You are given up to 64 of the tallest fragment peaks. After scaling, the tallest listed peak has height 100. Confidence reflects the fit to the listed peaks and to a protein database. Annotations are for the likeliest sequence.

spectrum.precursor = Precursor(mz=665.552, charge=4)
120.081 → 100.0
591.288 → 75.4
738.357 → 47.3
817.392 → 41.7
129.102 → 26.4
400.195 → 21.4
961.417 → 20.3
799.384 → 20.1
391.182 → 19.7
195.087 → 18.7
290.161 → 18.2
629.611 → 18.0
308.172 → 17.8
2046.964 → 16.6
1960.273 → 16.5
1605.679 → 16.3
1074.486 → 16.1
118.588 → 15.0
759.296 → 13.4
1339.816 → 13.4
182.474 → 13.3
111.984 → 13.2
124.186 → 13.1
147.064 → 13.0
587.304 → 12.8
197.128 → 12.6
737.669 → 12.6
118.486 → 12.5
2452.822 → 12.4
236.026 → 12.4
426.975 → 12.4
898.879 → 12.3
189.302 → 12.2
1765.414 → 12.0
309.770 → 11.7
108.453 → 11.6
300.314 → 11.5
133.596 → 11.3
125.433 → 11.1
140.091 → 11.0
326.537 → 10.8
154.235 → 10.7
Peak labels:
120.081 Imm-F
129.102 y1-H2O
195.087 b2
290.161 b3-H2O
308.172 b3
391.182 y3
400.195 y7-H2O++
587.304 y5-H2O
591.288 b6
738.357 b7
799.384 y7-H2O
817.392 y7
961.417 y18++
Likeliest peptide: HGLPGEFPADAM[Oxidation]EQASSTPDTIDEK
Match confidence: 90%
Next best: -
Modified residues: oxidation on M12
Monoisotopic mass: 2658.1755 Da
Protein match: Ribonuclease R (rnr, O32231)
Protein positions: 219-243
Species: Bacillus subtilis
Measured neutral mass: 2658.179 Da
Residues the ladder does not order: H1-G2, P4-E6, P8-T18, P19-I22, D23-K25

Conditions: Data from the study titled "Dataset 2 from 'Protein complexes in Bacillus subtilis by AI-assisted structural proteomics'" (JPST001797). Sample source (organism): Bacillus subtilis subsp. subtilis str. 168. The digestion used trypsin. Source instrument: Q Exactive HF.